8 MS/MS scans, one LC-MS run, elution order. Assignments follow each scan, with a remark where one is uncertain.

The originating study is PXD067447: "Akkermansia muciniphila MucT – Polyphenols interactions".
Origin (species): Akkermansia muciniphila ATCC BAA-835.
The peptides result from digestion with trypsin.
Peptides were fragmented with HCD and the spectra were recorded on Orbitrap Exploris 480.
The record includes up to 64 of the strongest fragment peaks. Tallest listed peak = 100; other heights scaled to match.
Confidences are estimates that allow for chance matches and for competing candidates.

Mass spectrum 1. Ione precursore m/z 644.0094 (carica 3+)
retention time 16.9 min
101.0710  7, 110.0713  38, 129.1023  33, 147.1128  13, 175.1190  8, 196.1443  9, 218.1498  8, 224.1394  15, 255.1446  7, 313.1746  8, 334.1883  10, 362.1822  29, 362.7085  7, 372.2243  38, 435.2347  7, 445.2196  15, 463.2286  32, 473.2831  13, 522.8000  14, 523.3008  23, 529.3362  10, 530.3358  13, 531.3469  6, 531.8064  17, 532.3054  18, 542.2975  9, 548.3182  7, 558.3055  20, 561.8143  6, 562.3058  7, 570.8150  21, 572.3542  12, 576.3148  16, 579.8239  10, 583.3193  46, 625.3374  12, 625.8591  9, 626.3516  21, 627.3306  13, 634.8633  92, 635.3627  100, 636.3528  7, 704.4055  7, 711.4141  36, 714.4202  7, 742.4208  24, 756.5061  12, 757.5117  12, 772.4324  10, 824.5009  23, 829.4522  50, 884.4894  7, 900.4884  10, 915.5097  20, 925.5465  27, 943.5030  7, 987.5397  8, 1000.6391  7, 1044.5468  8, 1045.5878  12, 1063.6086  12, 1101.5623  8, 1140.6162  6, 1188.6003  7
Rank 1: RVTNATVSGGSAGEAVNIAR
Confidence: firm, 99%
Lower-ranked matches: n/a
Chemical formula: C78H136N28O29; Mass error: +1.8 ppm; Backbone bonds with an ion: 11 of 19; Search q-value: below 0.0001; Species: Akkermansia muciniphila
Fragment matches: y1 = 175.1190, b6-H2O++ = 313.1746, b7-H2O++ = 362.7085, b9-NH3++ = 435.2347, y4 = 473.2831, b5 = 542.2975, y5 = 572.3542, b6-H2O = 625.3374, y6-NH3 = 626.3516, b7 = 742.4208, y7 = 772.4324, b8 = 829.4522, y9 = 900.4884, b10 = 943.5030, y11 = 1044.5468, b12 = 1101.5623, y13 = 1188.6003

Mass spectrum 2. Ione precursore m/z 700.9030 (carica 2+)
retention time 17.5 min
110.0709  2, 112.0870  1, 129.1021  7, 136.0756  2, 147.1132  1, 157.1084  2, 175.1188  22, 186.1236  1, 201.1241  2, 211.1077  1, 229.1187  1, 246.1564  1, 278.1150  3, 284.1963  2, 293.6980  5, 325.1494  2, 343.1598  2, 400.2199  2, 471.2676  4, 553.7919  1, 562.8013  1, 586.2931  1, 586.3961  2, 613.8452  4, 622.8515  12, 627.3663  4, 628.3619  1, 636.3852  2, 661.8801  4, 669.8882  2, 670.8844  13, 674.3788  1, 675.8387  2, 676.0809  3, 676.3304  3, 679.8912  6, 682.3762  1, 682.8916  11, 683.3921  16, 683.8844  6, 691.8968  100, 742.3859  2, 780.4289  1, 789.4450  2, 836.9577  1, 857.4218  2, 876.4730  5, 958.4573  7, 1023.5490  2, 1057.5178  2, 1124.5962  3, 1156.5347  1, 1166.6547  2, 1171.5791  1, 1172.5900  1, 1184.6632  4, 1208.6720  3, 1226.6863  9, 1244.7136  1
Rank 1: ETASVVLDRVRR
Confidence: fair, 80%
Lower-ranked matches: n/a
Fragment matches: Imm-R-NH3 = 112.0870, y1-H2O = 157.1084, y1 = 175.1188, internal-LD-CO = 201.1241, internal-LD = 229.1187, y4 = 586.3961, b11++ = 613.8452, y11-H2O++ = 627.3663, y11++ = 636.3852, b7-H2O = 682.3762, p-H2O++ = 691.8968, b11-H2O = 1208.6720, b11 = 1226.6863

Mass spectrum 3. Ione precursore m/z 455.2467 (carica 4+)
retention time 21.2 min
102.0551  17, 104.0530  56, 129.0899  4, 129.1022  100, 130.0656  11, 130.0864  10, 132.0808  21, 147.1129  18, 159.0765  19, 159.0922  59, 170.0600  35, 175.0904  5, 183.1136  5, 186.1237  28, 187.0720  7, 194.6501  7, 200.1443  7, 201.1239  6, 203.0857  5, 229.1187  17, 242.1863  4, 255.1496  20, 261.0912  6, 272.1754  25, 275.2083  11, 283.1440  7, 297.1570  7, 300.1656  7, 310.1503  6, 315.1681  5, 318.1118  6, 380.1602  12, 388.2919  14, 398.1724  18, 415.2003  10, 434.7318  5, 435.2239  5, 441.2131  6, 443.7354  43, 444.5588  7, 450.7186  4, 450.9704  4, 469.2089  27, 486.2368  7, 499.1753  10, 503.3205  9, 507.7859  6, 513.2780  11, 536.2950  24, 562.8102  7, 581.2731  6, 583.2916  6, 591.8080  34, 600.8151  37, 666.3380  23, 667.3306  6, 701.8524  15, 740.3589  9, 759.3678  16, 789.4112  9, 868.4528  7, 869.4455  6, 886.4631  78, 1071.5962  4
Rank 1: HSDLAGLVTQPDRPVGR
Confidence: tentative, 60%
Lower-ranked matches: n/a
Fragment matches: y9++ = 513.2780, y10++ = 562.8102, b6 = 581.2731
Likely interfering peptide: WLDAMEGKPGNDDLKK, charge 4, m/z 454.98; its peaks: y1 = 147.1129, y2 = 275.2083, y3 = 388.2919, b3 = 415.2003, b4 = 486.2368, y4 = 503.3205, y7 = 789.4112, y8 = 886.4631

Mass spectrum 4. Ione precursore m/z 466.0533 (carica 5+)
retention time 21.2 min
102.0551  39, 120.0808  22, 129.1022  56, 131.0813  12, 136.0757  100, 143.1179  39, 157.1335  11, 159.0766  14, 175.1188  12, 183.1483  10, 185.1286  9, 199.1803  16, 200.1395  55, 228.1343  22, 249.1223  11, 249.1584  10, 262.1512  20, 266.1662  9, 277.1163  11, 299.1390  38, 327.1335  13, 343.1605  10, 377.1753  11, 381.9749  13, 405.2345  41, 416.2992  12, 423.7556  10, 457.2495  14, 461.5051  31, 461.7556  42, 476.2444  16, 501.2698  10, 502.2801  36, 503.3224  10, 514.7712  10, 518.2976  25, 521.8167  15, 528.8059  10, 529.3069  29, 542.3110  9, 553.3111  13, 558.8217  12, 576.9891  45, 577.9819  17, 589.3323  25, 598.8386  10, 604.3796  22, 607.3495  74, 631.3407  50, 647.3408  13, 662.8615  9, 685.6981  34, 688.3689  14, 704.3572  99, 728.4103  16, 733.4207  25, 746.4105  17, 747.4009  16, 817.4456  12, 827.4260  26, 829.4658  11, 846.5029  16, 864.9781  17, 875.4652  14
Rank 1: TGIYYADEKDKPVIETSLKR
Confidence: firm, 99%
Lower-ranked matches: n/a
Chemical formula: C104H168N26O34; Mass error: +3.6 ppm; Backbone bonds with an ion: 11 of 19; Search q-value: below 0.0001; Species: Akkermansia muciniphila
Fragment matches: Imm-E = 102.0551, a2 = 131.0813, Imm-Y = 136.0757, b2 = 159.0766, y1 = 175.1188, y3-NH3++ = 200.1395, y3 = 416.2992, y7++ = 423.7556, internal-EKDK = 501.2698, y9++ = 521.8167, y14+++ = 553.3111, y15+++ = 576.9891, y5 = 604.3796, y16+++ = 631.3407, y17+++ = 685.6981, y6 = 733.4207, y14++ = 829.4658, y7 = 846.5029, y15++ = 864.9781
Likely interfering peptide: NLDLVDSR, charge 2, m/z 466.25; its peaks: b2 = 228.1343, y2 = 262.1512, b3 = 343.1605, y3 = 377.1753, y4 = 476.2444, y5 = 589.3323, y6 = 704.3572, y7 = 817.4456

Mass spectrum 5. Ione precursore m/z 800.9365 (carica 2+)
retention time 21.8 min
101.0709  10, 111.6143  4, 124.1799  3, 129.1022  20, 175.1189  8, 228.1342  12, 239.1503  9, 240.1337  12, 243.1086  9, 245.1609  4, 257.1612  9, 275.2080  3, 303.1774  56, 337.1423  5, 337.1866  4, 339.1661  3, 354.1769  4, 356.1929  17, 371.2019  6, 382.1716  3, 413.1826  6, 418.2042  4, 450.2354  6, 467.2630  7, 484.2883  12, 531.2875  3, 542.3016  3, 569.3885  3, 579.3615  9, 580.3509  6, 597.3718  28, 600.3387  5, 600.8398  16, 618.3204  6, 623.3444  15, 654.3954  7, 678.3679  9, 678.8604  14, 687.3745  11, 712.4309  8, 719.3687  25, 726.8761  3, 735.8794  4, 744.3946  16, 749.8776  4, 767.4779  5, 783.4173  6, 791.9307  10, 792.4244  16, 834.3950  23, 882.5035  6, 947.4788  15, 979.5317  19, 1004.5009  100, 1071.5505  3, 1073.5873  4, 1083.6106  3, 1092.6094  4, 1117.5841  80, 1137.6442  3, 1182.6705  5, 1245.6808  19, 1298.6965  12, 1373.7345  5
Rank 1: INQKLGLDTSLDQR
Confidence: firm, 99%
Lower-ranked matches: n/a
Chemical formula: C67H117N21O24; Mass error: +0.3 ppm; Backbone bonds with an ion: 13 of 13; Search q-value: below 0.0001; Species: Akkermansia muciniphila
Fragment matches: Imm-Q = 101.0709, y1 = 175.1189, b2 = 228.1342, internal-NQ = 243.1086, internal-QK = 257.1612, y2 = 303.1774, b3-NH3 = 339.1661, b3 = 356.1929, internal-NQK = 371.2019, y3 = 418.2042, b4-NH3 = 467.2630, b4 = 484.2883, y4 = 531.2875, b5-H2O = 579.3615, b5-NH3 = 580.3509, b5 = 597.3718, y5 = 618.3204, y11++ = 623.3444, b6 = 654.3954, y12-H2O++ = 678.3679, y12-NH3++ = 678.8604, y12++ = 687.3745, y6 = 719.3687, y13-NH3++ = 735.8794, y13++ = 744.3946, b7 = 767.4779, p-H2O++ = 791.9307, p-NH3++ = 792.4244, y7 = 834.3950, b8 = 882.5035, y8 = 947.4788, y9 = 1004.5009, y10 = 1117.5841, y11 = 1245.6808, b12 = 1298.6965, y12 = 1373.7345

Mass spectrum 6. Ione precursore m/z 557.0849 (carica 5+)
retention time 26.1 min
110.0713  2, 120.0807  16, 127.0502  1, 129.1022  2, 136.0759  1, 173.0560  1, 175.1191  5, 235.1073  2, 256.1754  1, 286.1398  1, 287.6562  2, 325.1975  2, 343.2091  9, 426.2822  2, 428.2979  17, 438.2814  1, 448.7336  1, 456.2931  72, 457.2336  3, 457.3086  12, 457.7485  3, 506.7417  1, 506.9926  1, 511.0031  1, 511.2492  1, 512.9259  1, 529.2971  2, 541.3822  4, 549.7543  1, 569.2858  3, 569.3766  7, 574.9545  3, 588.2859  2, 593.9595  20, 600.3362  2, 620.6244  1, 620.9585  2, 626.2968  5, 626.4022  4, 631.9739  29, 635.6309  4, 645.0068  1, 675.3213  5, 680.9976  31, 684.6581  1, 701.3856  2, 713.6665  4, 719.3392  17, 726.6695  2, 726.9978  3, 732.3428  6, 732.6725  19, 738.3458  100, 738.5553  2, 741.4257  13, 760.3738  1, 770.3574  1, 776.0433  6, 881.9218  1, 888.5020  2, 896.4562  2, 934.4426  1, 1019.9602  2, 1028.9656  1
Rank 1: RVSLIGDFNGWNRESHPLERNER
Confidence: firm, 99%
Lower-ranked matches: n/a
Chemical formula: C119H185N41O37; Mass error: +0.9 ppm; Backbone bonds with an ion: 13 of 22; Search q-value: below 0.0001; Species: Akkermansia muciniphila
Fragment matches: Imm-H = 110.0713, b2-NH3++ = 120.0807, internal-GD = 173.0560, y1 = 175.1191, b2 = 256.1754, internal-IGD = 286.1398, y4++ = 287.6562, b3-H2O = 325.1975, b3 = 343.2091, a4 = 428.2979, b4-H2O = 438.2814, y7-NH3++ = 448.7336, b4 = 456.2931, internal-WNR = 457.2336, y12+++ = 512.9259, a5 = 541.3822, y9++ = 569.2858, b5 = 569.3766, y13+++ = 574.9545, y14+++ = 593.9595, b6 = 626.4022, y15+++ = 631.9739, y16+++ = 680.9976, y17+++ = 719.3392, y18+++ = 738.3458, b7 = 741.4257, y12-NH3++ = 760.3738, y19+++ = 776.0433, y14-NH3++ = 881.9218, b8 = 888.5020, y7-NH3 = 896.4562

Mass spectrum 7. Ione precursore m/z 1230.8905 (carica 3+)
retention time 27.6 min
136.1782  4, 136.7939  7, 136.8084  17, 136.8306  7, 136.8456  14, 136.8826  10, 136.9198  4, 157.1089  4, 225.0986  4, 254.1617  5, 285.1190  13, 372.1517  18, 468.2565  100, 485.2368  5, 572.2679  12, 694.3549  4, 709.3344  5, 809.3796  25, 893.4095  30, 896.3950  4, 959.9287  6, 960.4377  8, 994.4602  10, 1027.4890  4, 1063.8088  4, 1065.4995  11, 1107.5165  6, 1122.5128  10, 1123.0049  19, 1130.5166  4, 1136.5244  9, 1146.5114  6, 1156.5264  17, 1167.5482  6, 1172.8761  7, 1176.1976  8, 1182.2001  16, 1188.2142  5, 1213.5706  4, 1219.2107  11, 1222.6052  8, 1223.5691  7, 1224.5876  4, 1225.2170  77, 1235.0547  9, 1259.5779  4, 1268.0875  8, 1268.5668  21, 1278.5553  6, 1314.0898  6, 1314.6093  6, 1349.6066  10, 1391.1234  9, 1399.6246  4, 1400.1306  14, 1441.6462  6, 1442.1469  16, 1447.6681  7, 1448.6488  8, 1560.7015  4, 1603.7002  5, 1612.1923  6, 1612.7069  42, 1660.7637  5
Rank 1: RPVDPEDAFEPFGWEKNNDSHSAATPSHSISHE
Confidence: firm, 99%
Lower-ranked matches: n/a
Chemical formula: C160H228N46O56; Mass error: +2.4 ppm; Backbone bonds with an ion: 18 of 32; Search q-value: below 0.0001; Species: Akkermansia muciniphila
Fragment matches: internal-SH = 225.0986, b2 = 254.1617, y2 = 285.1190, y3 = 372.1517, b4 = 468.2565, y4 = 485.2368, y5 = 572.2679, b6 = 694.3549, y6 = 709.3344, b7 = 809.3796, y8 = 893.4095, y18++ = 959.9287, y18++ isotope = 960.4377, y9 = 994.4602, b9 = 1027.4890, y10 = 1065.4995, b19++ = 1122.5128, b19++ isotope = 1123.0049, y11 = 1136.5244, y31+++ = 1146.5114, b10 = 1156.5264, y12 = 1223.5691, p-NH3+++ = 1225.2170, y23++ = 1268.0875, b25-NH3++ = 1391.1234, b25++ = 1399.6246, y26++ = 1441.6462, y26++ isotope = 1442.1469, y14 = 1447.6681, b29++ = 1603.7002, y29++ = 1612.1923

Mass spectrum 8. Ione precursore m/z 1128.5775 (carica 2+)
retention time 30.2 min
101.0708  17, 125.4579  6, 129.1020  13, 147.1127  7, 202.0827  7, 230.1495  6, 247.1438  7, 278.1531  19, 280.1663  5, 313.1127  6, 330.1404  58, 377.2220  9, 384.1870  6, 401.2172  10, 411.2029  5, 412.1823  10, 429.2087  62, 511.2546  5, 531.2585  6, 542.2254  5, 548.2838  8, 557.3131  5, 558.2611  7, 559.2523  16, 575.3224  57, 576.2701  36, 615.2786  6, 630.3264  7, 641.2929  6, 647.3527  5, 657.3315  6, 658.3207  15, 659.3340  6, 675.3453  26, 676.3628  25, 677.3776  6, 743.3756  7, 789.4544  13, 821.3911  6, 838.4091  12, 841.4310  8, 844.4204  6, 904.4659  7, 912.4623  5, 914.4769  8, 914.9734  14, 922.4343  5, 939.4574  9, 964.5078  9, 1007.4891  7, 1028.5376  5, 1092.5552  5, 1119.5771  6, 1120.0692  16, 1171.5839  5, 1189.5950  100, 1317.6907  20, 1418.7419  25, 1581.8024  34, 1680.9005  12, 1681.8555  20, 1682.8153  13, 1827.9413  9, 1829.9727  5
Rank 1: SNQVFVYTKPGMDITPTVMK
Confidence: firm, 99%
Lower-ranked matches: n/a
Chemical formula: C101H162N24O30S2; Mass error: +3.3 ppm; Backbone bonds with an ion: 13 of 19; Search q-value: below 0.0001; Species: Akkermansia muciniphila
Fragment matches: Imm-Q = 101.0708, y1-H2O = 129.1020, y1 = 147.1127, b2 = 202.0827, internal-TK = 230.1495, internal-VF = 247.1438, y2 = 278.1531, b3-NH3 = 313.1127, b3 = 330.1404, y3 = 377.2220, a4 = 401.2172, b4-H2O = 411.2029, b4-NH3 = 412.1823, b4 = 429.2087, internal-FVYT = 511.2546, y5-H2O = 557.3131, b5-H2O = 558.2611, b5-NH3 = 559.2523, y5 = 575.3224, internal-PGMDIT = 615.2786, a6 = 647.3527, b6-H2O = 657.3315, b6-NH3 = 658.3207, b6 = 675.3453, y6 = 676.3628, y7 = 789.4544, b7-NH3 = 821.3911, b7 = 838.4091, y16++ = 914.4769, y16++ isotope = 914.9734, b8-NH3 = 922.4343, b8 = 939.4574, p-H2O++ = 1119.5771, p-NH3++ = 1120.0692, y11-H2O = 1171.5839, y11 = 1189.5950, y12 = 1317.6907, y13 = 1418.7419, y14 = 1581.8024, y16 = 1827.9413